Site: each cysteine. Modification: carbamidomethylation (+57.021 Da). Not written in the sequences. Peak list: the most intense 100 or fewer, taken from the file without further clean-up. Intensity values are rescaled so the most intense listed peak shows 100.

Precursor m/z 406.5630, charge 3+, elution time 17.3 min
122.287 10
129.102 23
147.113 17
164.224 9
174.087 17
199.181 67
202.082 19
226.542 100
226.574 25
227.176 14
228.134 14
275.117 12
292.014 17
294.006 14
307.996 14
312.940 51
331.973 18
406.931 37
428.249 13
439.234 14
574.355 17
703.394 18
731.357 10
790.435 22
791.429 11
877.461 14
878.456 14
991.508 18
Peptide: IINSSEAEKVK (very high)
Molecular formula: C52H92N14O19
Theoretical neutral mass: 1216.6663 Da
Error: +0.7 ppm
Intensity explained: 38%
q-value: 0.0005
Protein match: Monosaccharide ABC transporter substrate-binding protein, CUT2 family (SAMN02745226_00333, A0A1M7RY77)
Position in protein: 185-195
Measured neutral mass: 1216.667 Da
Matched peaks:
mz,ion
199.181,a2
129.102,y1-H2O
790.435,y7
991.508,y9
703.394,y6
574.355,y5
147.113,y1
439.234,y8++
227.176,b2
877.461,y8
428.249,b4

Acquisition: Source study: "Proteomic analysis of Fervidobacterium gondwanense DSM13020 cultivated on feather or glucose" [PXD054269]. The sample was prepared from Fervidobacterium gondwanense DSM 13020. Sample details: strain: DSM 13020; genome: CP126501. Protein digestion was performed with trypsin. Measured on Orbitrap Exploris 480.